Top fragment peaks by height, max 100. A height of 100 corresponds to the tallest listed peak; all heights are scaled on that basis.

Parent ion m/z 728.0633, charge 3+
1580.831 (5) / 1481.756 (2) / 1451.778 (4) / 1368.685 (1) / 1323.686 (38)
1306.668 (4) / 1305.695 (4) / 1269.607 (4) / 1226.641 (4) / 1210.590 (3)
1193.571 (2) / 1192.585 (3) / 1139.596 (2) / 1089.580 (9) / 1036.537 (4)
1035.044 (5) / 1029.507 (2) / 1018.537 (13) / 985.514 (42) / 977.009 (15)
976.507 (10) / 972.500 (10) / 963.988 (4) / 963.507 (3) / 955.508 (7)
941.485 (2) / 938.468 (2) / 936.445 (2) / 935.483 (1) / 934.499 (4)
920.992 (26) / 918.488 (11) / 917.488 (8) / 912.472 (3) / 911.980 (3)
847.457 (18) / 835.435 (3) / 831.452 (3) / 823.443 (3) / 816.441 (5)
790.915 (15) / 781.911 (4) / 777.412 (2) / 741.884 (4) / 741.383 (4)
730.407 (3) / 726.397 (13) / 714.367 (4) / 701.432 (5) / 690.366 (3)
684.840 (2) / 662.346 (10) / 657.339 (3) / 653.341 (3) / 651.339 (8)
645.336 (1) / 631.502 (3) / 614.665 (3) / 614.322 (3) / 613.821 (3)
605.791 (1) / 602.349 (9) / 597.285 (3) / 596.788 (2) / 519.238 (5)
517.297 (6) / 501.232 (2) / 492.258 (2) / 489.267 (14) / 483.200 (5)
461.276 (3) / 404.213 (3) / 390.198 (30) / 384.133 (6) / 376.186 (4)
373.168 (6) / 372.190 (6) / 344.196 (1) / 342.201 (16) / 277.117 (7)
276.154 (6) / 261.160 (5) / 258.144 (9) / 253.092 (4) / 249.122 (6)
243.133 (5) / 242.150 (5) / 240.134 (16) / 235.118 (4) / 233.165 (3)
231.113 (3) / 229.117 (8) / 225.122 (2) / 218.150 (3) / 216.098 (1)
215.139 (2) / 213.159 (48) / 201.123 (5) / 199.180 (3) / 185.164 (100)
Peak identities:
* 185.164 = a2+
* 201.123 = internal VE-CO
* 213.159 = b2+
* 215.139 = internal LE-CO
* 225.122 = internal LE-H2O
* 229.117 = internal VE
* 233.165 = internal FL-CO
* 235.118 = internal PH
* 243.133 = internal LE
* 249.122 = internal EF-CO
* 258.144 = y2-H2O+
* 261.160 = internal FL
* 276.154 = y2+
* 277.117 = internal EF
* 342.201 = b3+
* 372.190 = y3-H2O+
* 373.168 = y3-NH3+
* 376.186 = internal VEF
* 390.198 = y3+
* 461.276 = a4+
* 489.267 = b4+
* 492.258 = internal EKPH
* 602.349 = b5+
* 613.821 = y11++
* 614.322 = y11++ 13C
* 653.341 = y12-H2O++
* 657.339 = y17+++
* 662.346 = y12++
* 690.366 = y18+++
* 726.397 = y13++
* 741.383 = b13++
* 741.884 = b13++ 13C
* 781.911 = b14-H2O++
* 790.915 = b14++
* 816.441 = y7+
* 847.457 = b15++
* 911.980 = y16-H2O++
* 912.472 = y16-NH3++
* 917.488 = y8+
* 920.992 = y16++
* 976.507 = y17-H2O++
* 977.009 = y17-NH3++
* 985.514 = y17++
* 1018.537 = y9+
* 1035.044 = y18++
* 1089.580 = y10+
* 1226.641 = y11+
* 1306.668 = y12-NH3+
* 1323.686 = y12+
* 1451.778 = y13+
* 1481.756 = b13+
* 1580.831 = b14+
Ranked matches: {"LVEFLEKPHATTDVLVNEK": "almost certain"}
Chemical formula: C99H160N24O31 | Precursor error: -0.0 ppm | Intensity explained: 76% | Measured neutral mass: 2181.168 Da | Order taken from the database: E18-K19

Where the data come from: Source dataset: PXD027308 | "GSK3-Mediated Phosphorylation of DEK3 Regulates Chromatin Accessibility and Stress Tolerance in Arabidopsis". The specimen is from Arabidopsis thaliana. The sample: material: seedling nuclei; time: 10 days old; genotype: DEK3 T313A-GFP (phospho-null); treatment: GFP immunoprecipitation; extract: anti-GFP pull-down of cross-linked nuclear extract. The protease here was trypsin. Instrument: Q Exactive, HCD.